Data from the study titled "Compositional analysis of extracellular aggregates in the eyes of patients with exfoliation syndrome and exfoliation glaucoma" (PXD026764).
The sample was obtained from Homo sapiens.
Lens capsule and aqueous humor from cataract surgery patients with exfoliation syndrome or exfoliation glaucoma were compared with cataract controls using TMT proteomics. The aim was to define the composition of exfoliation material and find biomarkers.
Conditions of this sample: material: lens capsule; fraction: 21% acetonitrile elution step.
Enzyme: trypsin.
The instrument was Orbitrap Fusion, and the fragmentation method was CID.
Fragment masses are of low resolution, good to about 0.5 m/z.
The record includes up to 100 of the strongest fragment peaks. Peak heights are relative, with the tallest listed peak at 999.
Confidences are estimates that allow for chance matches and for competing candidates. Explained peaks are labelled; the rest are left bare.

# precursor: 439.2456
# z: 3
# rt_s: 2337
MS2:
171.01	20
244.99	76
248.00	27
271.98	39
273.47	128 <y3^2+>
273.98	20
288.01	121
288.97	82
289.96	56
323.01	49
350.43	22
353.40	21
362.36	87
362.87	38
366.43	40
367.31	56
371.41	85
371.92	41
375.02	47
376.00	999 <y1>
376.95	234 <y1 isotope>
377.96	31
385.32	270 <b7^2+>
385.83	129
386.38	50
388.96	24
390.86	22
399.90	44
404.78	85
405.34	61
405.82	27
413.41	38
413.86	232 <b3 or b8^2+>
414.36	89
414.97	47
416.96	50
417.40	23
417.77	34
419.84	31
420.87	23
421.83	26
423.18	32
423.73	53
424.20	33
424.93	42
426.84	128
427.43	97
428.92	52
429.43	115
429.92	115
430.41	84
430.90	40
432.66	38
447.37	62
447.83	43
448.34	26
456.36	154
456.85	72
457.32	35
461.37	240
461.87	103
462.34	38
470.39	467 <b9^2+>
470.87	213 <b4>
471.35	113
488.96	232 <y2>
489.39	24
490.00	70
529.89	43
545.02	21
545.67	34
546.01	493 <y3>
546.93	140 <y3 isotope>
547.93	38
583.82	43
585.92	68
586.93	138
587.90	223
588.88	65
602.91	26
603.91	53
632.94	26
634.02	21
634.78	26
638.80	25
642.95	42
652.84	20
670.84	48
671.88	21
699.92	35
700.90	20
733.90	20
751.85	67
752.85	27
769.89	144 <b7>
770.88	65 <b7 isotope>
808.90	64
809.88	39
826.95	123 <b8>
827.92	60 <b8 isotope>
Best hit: EHM[Oxidation]GLSVGIK[TMT6plex] (prob. 90%)
Calculated mass: 1314.7169 Da | Share of listed intensity explained: 44% | Cleavages seen: 4 of 9 | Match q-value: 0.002 | From protein: Hepatic triacylglycerol lipase (LIPC, P11150) | Position in protein: 226-235 | Precursor neutral mass: 1314.715 Da | Residues the ladder does not order: E1-G4, L5-V7